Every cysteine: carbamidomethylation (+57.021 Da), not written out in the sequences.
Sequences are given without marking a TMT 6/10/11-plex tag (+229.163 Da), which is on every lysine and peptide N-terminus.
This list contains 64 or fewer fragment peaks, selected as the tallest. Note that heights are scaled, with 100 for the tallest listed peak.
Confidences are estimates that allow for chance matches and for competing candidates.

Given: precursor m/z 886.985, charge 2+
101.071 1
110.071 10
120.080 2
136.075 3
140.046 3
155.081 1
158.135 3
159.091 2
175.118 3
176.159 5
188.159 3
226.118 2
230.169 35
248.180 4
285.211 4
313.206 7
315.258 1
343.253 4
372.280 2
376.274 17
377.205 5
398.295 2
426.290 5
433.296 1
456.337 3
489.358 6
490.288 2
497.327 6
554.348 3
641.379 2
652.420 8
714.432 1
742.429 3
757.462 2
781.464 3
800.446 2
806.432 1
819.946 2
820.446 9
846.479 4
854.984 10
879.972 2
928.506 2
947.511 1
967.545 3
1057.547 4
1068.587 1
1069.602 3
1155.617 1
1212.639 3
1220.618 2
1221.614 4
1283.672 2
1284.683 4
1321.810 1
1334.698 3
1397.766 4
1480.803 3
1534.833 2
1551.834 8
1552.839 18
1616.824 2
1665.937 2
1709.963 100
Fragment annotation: 376.274 = y1 +K, 489.358 = y2 +L, 652.420 = y3 +Y, 781.464 = y4 +E, 967.545 = y5 +W, 1068.587 = y6 +T, 1155.617 = y7 +S, 1212.639 = y8 +G, 1283.672 = y9 +A, 377.205 = b1 +M[Oxidation], 490.288 = b2 +L, 806.432 = b6, 426.290 = b2-CH4SO, 497.327 = b3-CH4SO, 554.348 = b4-CH4SO, 641.379 = b5-CH4SO, 742.429 = b6-CH4SO, 928.506 = b7-CH4SO, 1057.547 = b8-CH4SO, 854.984 = precursor-CH4SO 2+, 136.075 = immonium Y, 159.091 = immonium W, 230.169 = whole tag
Best hit: M[Oxidation]LAGSTWEYLK
Probability: 99%
Modified residues: oxidation on M1 | Elemental formula: C76[13C]8H131N15[15N]2O22S | Explained intensity: 34% | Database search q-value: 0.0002 | Precursor neutral mass: 1771.955 Da | Order not fixed by the main ion series: none

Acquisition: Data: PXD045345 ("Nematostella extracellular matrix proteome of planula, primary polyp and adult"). Species sampled: Nematostella vectensis. Sample details: material: decellularized mesoglea (extracellular matrix). The protease used was trypsin. The instrument used was Q Exactive.